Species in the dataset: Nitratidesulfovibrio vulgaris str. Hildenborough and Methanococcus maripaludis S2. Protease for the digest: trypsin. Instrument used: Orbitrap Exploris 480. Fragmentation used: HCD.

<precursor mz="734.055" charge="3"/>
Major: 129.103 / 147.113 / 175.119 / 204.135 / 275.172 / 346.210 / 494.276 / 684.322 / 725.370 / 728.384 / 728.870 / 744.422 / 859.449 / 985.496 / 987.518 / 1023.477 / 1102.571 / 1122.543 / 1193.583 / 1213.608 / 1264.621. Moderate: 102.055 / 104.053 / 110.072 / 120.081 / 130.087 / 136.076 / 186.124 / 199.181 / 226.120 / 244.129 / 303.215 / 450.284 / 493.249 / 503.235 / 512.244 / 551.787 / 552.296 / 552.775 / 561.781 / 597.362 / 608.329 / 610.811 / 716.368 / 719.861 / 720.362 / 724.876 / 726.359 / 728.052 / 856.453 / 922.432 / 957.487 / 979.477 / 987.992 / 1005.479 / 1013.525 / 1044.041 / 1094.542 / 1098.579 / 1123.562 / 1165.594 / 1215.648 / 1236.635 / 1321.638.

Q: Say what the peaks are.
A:
* 102.06 = imm. E
* 120.08 = imm. F
* 175.12 = y(1)
* 199.18 = a(2)
* 244.13 = internal DK
* 303.22 = y(2)
* 450.28 = y(3)
* 493.25 = b(8) 2+
* 494.28 = y(7) 2+
* 551.79 = y(8) 2+
* 608.33 = y(9) 2+
* 719.86 = b(12)-H2O 2+
* 720.36 = b(12)-NH3 2+
* 728.05 = precursor-H2O 3+
* 728.38 = precursor-NH3 3+
* 728.87 = b(12) 2+
* 744.42 = y(5)
* 856.45 = b(7)
* 859.45 = y(6)
* 985.50 = b(8)
* 1013.53 = b(16) 2+
* 1044.04 = y(16) 2+
* 1098.58 = b(9)
* 1102.57 = y(8)
* 1213.61 = b(10)
* 1215.65 = y(9)

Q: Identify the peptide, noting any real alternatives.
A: ILTRENEEIDKDFFFKR, probability 99%

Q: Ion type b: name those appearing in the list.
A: b7, b8, b9, b10, b12 and b16.

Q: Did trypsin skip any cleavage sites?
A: 3, after R4, K11 and K16.